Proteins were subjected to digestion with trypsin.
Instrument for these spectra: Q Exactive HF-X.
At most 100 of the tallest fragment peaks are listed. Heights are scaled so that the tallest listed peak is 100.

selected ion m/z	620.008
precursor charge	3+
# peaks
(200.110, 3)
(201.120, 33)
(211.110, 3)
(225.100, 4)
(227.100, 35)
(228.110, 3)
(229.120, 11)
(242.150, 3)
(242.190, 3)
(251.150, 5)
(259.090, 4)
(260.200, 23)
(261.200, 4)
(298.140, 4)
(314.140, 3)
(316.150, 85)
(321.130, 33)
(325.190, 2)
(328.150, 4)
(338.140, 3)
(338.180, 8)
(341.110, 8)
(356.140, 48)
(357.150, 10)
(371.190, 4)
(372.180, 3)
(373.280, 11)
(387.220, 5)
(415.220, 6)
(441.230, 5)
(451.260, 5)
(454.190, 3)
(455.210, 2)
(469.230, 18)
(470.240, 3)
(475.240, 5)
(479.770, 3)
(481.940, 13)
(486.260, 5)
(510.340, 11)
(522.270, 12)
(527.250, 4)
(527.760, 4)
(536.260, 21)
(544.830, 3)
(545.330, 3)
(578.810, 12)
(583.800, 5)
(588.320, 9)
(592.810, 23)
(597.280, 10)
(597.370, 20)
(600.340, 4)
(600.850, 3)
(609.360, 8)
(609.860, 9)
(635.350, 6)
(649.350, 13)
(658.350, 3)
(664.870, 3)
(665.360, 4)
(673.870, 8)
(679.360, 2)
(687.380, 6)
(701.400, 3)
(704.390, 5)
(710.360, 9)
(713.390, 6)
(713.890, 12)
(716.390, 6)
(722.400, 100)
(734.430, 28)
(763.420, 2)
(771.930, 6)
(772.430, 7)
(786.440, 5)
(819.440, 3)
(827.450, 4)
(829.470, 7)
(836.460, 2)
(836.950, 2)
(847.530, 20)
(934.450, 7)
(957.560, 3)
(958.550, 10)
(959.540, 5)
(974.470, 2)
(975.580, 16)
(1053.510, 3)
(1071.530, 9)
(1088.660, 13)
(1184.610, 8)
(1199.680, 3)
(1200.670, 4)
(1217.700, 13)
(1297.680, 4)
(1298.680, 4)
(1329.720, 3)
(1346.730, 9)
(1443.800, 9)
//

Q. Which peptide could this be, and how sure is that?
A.
1. SVEVPEELQLHSHLLK (prob. 0.99)

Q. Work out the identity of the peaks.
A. y12^2 (722.400); b3 (316.150); y6 (734.430); y2 (260.200); y5 (597.370); y7 (847.530); internal PEEL (469.230); y8 (975.580); y10 (1217.700); y9 (1088.660); y12-17^2 (713.890); internal VE (229.120); y4 (510.340); y3 (373.280); y8-17 (958.550); y12 (1443.800); y10^2 13C (609.860); y11 (1346.730); y10^2 (609.360); y11^2 (673.870); internal LHS (338.180); y13^2 13C (772.430); y12-18^2 (713.390); b4 (415.220); y13^2 (771.930); internal LH (251.150); internal LHSH (475.240); b3-18 (298.140); y11-17^2 (665.360); y10-17 (1200.670); internal HS (225.100); y14-18^2 (827.450); internal EE (259.090); y10-18^2 (600.340); internal ELQ (371.190); y10-17^2 (600.850); internal LQ (242.150); y11-18^2 (664.870); y8-17^2 (479.770); y8-18 (957.560); y9^2 13C (545.330); y11-17 (1329.720); y9^2 (544.830); y10-18 (1199.680); y14^2 (836.460); y13-17^2 (763.420); internal EVPE (455.210)

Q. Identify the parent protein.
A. 2-oxoadipate dehydrogenase complex component E1 (Dhtkd1, Q4KLP0), residues 538 to 553.

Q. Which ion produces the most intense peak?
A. m/z 722.400, ion y12^2, the last 12 residues (PEELQLHSHLLK), charge 2+.

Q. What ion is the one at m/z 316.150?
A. What appears at m/z 316.150 is b3, namely the first 3 residues (SVE), charge 1+.